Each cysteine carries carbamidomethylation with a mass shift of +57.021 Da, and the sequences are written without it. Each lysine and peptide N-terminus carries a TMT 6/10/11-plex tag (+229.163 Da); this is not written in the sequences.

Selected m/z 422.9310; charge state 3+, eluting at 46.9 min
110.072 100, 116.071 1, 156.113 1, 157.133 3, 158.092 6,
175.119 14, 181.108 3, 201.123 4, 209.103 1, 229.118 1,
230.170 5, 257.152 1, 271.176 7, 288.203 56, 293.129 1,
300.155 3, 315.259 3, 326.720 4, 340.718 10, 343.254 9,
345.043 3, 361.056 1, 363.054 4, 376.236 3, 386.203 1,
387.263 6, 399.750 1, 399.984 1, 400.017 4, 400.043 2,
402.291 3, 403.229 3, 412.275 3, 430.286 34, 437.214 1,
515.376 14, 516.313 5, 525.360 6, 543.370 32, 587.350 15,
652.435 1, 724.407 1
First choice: ISLHAIDLR (99%)
Formula: C54[13C]4H100N15[15N]O15
Calculated mass: 1265.7659 Da
Explained intensity: 90%
Bond coverage: 8 of 8
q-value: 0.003
Protein: Telomerase protein component 1 (Tep1, O08653)
Location: 947-955
Protein's organism: Rattus norvegicus
Annotation: 110.07: Imm-H, 158.09: y1-NH3+, 175.12: y1+, 181.11: int(HA-CO), 201.12: int(SL), 209.10: int(HA), 229.12: int(ID), 230.17: intact tag, 271.18: y2-NH3+, 288.20: y2+, 300.16: int(AID), 315.26: a1+, 340.72: b4++, 343.25: b1+, 376.24: b5++, 386.20: y3-NH3+, 402.29: a2+, 403.23: y3+, 412.28: b2-H2O+, 430.29: b2+, 437.21: int(HAID), 515.38: a3+, 516.31: y4+, 525.36: b3-H2O+, 543.37: b3+, 587.35: y5+, 724.41: y6+

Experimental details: This one is from Rattus norvegicus. The proteins were cleaved with trypsin. Spectra from Q Exactive, fragmentation method HCD.